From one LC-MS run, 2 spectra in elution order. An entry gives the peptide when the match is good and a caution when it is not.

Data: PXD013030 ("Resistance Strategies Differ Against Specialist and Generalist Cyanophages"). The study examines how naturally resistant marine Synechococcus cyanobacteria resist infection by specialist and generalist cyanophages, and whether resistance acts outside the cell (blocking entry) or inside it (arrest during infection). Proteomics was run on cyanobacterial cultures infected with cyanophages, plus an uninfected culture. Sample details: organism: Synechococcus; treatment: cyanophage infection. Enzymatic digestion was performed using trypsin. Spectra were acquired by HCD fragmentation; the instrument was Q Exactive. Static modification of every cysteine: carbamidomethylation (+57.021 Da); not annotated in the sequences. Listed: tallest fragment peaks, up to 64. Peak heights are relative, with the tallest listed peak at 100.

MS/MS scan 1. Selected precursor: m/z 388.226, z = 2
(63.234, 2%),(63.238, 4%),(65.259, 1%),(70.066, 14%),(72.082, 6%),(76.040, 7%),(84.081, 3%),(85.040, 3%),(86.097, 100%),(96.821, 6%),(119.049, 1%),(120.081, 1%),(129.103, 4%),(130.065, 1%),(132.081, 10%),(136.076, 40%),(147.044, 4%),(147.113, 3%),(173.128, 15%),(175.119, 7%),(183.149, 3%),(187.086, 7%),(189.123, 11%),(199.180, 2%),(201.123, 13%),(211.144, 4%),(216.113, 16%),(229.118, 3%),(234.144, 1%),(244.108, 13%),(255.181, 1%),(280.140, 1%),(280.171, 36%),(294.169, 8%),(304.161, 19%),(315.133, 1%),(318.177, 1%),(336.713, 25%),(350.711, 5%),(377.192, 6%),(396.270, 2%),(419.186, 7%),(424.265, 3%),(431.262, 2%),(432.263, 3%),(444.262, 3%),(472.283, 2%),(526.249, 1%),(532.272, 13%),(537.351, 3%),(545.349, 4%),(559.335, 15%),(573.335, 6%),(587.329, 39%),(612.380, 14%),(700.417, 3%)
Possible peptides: no confident match

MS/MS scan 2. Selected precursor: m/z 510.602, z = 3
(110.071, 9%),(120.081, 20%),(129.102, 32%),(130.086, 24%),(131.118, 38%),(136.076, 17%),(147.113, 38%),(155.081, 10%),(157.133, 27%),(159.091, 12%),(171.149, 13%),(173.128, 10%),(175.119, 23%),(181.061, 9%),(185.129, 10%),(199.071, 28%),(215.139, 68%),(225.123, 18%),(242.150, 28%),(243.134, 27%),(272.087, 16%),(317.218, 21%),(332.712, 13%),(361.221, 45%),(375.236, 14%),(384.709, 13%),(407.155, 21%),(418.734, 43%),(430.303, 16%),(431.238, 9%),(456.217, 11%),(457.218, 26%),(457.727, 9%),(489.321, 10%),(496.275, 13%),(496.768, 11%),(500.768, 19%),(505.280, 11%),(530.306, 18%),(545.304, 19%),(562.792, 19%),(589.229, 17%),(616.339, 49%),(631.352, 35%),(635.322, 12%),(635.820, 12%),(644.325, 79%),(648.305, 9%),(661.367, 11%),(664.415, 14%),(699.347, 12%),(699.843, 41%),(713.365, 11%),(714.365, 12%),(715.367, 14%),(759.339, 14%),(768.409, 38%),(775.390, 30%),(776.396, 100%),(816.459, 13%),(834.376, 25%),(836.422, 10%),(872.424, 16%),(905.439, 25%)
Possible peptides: no peptide assigned